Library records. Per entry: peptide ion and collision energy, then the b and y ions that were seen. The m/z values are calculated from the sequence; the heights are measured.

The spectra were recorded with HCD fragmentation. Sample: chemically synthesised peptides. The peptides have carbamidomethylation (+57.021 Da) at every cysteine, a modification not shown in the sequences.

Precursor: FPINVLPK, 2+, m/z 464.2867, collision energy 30
147.113 9 y1
244.166 43 y2
245.128 9 b2
357.250 7 y3
358.213 1 b3
390.753 100 y7^2
456.318 3 y4
472.255 2 b4
570.361 26 y5
683.445 31 y6
780.498 21 y7

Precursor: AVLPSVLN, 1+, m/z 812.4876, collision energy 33
133.061 5 y1
171.113 19 b2
246.145 12 y2
284.197 23 b3
345.213 6 y3
381.250 5 b4
432.245 3 y4
468.282 16 b5
529.298 100 y5
567.350 18 b6
642.382 16 y6
680.434 2 b7

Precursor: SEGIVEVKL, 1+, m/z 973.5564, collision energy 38
217.082 36 b2
260.197 30 y2
274.103 100 b3
359.265 5 y3
387.187 29 b4
486.256 11 b5
488.308 3 y4
615.298 4 b6

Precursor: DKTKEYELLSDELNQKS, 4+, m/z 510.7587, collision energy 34
106.050 28 y1
173.092 2 b3^2
234.145 45 y2
238.627 4 y4^2
244.129 15 b2
295.169 9 y5^2
345.177 31 b3
359.690 2 y6^2
362.203 18 y3
417.204 3 y7^2
447.714 10 b7^2
473.272 7 b4
476.246 100 y4
504.256 47 b8^2
560.798 25 b9^2
589.330 29 y5
602.314 6 b5
604.314 7 b10^2
661.827 30 b11^2
718.373 7 y6
726.349 8 b12^2
765.378 9 b6
833.400 5 y7
894.420 16 b7
920.432 5 y8
1007.504 30 b8
1120.589 9 b9
1322.647 3 b11

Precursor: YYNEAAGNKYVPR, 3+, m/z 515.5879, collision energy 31
175.119 20 y1
186.124 18 y3^2
272.172 27 y2
327.134 10 b2
371.240 11 y3
417.235 7 y7^2
441.177 2 b3
452.754 11 y8^2
488.272 27 y9^2
534.303 21 y4
552.793 19 y10^2
609.815 100 y11^2
662.398 7 y5
691.347 47 y12^2
776.441 4 y6
833.463 16 y7
904.500 13 y8
975.537 11 y9
1104.580 2 y10